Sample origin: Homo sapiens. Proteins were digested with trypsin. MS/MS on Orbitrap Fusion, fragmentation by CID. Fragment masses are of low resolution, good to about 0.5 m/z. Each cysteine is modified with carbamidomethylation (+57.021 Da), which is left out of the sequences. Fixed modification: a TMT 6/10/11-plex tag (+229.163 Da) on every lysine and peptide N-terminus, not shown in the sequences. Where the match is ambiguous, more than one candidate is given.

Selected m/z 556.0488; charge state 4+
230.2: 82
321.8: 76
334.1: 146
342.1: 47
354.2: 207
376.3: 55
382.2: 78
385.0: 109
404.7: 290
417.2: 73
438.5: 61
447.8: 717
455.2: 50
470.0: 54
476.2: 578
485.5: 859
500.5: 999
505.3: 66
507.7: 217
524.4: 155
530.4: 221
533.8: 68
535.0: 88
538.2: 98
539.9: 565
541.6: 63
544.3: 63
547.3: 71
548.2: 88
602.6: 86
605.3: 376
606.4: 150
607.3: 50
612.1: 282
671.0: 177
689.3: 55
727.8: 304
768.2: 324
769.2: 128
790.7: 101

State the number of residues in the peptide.
Residues: 15.

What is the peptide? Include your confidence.
STSHKPDEIYGMIER
Reliability: 0.99
Could also be: none in contention

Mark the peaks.
321.8 b(4)^2
404.7 b(7)^3
417.2 y(3)
447.8 b(8)^3
485.5 b(9)^3
500.5 b(5)^2
505.3 b(3)
548.2 y(4)
605.3 y(5)
612.1 y(10)^2
671.0 b(8)^2
727.8 b(9)^2
768.2 y(6)
769.2 y(6)+i
790.7 y(11)^2

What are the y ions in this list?
y3, y4, y5, y6, y10 and y11.

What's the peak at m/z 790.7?
The ion observed at m/z 790.7 is y(11)^2. It represents the last 11 residues (KPDEIYGMIER), charge 2+.

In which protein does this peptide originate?
N(6)-adenosine-methyltransferase catalytic subunit METTL3 (METTL3, Q86U44), residues 509 to 523.